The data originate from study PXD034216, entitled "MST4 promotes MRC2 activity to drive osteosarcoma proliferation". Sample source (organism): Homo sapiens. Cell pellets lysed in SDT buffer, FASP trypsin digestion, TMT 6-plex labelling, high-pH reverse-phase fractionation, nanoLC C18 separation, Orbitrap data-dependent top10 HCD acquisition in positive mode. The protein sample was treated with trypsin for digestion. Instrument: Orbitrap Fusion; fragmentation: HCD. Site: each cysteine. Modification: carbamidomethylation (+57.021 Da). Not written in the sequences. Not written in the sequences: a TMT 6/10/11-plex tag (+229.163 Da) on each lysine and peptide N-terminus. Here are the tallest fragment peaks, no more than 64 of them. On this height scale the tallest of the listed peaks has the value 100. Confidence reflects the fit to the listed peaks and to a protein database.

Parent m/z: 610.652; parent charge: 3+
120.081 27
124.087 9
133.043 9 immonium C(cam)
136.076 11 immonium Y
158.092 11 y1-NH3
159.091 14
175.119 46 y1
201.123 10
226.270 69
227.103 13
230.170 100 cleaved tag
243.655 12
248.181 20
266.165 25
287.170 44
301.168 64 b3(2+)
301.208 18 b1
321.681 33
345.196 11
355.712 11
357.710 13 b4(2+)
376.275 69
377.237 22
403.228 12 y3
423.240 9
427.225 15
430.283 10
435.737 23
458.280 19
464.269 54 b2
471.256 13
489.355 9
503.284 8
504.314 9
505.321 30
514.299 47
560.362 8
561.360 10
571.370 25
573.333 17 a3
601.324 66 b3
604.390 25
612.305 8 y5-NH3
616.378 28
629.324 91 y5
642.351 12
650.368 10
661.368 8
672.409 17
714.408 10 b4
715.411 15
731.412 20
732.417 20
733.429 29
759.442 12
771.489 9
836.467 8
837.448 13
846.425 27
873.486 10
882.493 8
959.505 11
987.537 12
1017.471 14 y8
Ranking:
* AYHLVCLDPELDR, 0.99
Mods: only the fixed ones | Elemental formula: C78[13C]4H129N20[15N]O24S | Bond coverage: 8 of 12 | Source protein: Chromodomain-helicase-DNA-binding protein 3 (CHD3, Q12873) | Organism: Homo sapiens | Precursor neutral mass: 1828.934 Da | Order not fixed by the main ion series: C6-D8, P9-E10, L11-D12